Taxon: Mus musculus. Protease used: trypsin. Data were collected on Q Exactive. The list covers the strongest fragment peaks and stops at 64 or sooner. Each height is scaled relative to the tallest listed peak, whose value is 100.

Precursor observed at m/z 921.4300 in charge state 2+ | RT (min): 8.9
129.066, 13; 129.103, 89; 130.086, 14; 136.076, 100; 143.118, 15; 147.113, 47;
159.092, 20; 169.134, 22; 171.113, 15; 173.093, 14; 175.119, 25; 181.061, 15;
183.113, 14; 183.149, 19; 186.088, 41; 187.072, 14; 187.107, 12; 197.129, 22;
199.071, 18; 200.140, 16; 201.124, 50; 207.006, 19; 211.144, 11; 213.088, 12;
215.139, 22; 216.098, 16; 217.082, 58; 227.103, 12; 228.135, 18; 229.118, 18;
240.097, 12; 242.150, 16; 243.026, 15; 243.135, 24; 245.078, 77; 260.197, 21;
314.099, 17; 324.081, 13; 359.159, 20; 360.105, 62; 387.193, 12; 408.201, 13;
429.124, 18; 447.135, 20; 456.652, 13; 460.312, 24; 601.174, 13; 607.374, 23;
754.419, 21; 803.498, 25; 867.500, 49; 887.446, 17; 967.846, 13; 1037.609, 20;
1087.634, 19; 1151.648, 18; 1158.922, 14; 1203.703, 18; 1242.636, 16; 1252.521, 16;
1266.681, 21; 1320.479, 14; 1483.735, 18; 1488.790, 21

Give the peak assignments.
y1 +K (147.11), y2 +L (260.20), y4 +SI (460.31), y5 +F (607.37), y6 +M[Oxidation] (754.42), y7 +I (867.50), y9 +GI (1037.61), y10 +N (1151.65), y11 +D (1266.68), b2 +DE (245.08), b3 +D (360.11), b4 +S (447.14), y1-H2O (129.10), y1-NH3 (130.09), y7-CH4SO (803.50), b4-H2O (429.12), a2 (217.08)

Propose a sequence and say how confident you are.
DEDSEDNGIIM[Oxidation]FSILK - almost certain

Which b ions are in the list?
b2, b3 and b4.

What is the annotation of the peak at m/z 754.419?
Identity of m/z 754.419: y6 - the last 6 residues (MFSILK), charge 1+.